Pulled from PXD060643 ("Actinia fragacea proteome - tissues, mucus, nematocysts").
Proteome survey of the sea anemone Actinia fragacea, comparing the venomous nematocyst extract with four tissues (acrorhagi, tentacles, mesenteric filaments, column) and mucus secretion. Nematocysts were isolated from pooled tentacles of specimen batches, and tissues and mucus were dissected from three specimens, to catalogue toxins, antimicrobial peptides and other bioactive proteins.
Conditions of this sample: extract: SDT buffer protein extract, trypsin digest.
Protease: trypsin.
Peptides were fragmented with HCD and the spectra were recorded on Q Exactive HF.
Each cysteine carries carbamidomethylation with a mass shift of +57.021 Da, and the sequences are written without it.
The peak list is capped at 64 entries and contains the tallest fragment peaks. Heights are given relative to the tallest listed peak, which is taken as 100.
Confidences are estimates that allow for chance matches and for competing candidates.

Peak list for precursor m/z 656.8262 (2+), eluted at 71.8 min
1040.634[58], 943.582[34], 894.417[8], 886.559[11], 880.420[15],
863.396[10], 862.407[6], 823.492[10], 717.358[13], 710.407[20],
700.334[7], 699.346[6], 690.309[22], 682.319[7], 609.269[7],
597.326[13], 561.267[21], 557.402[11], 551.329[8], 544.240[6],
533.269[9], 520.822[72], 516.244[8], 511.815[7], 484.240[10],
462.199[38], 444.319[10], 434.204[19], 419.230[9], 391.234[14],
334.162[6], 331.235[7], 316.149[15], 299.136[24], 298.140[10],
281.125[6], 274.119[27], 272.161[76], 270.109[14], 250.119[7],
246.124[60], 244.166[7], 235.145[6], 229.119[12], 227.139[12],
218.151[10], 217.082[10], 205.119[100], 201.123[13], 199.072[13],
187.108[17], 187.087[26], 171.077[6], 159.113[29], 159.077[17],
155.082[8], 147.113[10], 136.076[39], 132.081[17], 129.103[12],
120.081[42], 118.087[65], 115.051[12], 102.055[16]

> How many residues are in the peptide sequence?
A total of 12 residues.

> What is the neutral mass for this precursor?
Subtract 1.00728 from the m/z and multiply the result by 2: 1311.638 Da.

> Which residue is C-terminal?
It is valine (V).

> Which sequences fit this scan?
TGLFPSNYVESV (confident)

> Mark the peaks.
102.055 imm E, 118.087 y1, 120.081 imm F, 136.076 imm Y, 159.077 b2, 187.108 y2-H2O, 205.119 y2, 244.166 a3, 272.161 b3, 281.125 int(PSN-H2O), 299.136 int(PSN), 316.149 y3-H2O, 334.162 y3, 391.234 a4, 419.230 b4, 462.199 int(PSNY), 561.267 int(PSNYV), 690.309 int(PSNYVE), 699.346 b7-H2O, 700.334 b7-NH3, 717.358 b7, 862.407 b8-H2O, 863.396 b8-NH3, 880.420 b8, 894.417 y8
Further peaks fit a co-eluting peptide: SWPGDTIILLAK (2+, m/z 657.38): 147.113 y1, 218.151 y2, 274.119 b2, 331.235 y3, 444.319 y4, 557.402 y5, 886.559 y8, 943.582 y9, 1040.634 y10